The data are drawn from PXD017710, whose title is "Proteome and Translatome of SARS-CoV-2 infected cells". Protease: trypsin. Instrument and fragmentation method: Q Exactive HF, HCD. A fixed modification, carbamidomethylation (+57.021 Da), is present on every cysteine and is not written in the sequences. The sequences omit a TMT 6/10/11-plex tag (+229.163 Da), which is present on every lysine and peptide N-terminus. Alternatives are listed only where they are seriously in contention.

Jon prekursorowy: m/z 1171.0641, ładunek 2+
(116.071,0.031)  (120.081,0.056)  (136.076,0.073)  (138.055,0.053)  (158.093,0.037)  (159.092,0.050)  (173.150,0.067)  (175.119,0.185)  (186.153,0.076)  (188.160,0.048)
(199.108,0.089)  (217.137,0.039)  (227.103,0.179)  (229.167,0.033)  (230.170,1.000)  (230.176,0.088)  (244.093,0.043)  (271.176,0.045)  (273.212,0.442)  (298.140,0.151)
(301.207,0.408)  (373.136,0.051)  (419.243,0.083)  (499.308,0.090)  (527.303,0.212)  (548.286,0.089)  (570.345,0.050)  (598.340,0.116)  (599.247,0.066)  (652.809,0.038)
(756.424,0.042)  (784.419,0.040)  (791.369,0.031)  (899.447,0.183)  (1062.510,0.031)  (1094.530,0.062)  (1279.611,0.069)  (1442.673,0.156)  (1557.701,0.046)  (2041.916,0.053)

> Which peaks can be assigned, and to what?
- 120.08: Imm-F
- 136.08: Imm-Y
- 158.09: y1-NH3
- 159.09: Imm-W
- 175.12: y1
- 199.11: int(PE-CO)
- 227.10: int(PE)
- 230.17: tag ion
- 244.09: int(NE)
- 271.18: y2-NH3
- 273.21: a1
- 298.14: int(PEA)
- 301.21: b1
- 373.14: int(NEE)
- 419.24: y3
- 499.31: a3
- 527.30: b3
- 548.29: y4
- 570.35: a4
- 598.34: b4
- 599.25: int(PEAWD)
- 756.42: a5
- 784.42: b5
- 791.37: y6
- 899.45: b6
- 1062.51: b7
- 1094.53: y9
- 1279.61: y11
- 1442.67: y12
- 1557.70: y13

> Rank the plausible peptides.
{"APEAWDYGQGFVNEEMIR": "high, 99%"}

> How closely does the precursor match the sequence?
The m/z calculates to 1171.0597, so the error is +3.8 ppm.

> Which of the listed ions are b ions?
b1, b3, b4, b5, b6 and b7.

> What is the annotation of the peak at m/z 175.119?
The ion observed at m/z 175.119 is y1. It represents the last residue (R), charge 1+.

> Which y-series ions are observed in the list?
y1, y3, y4, y6, y9, y11, y12 and y13.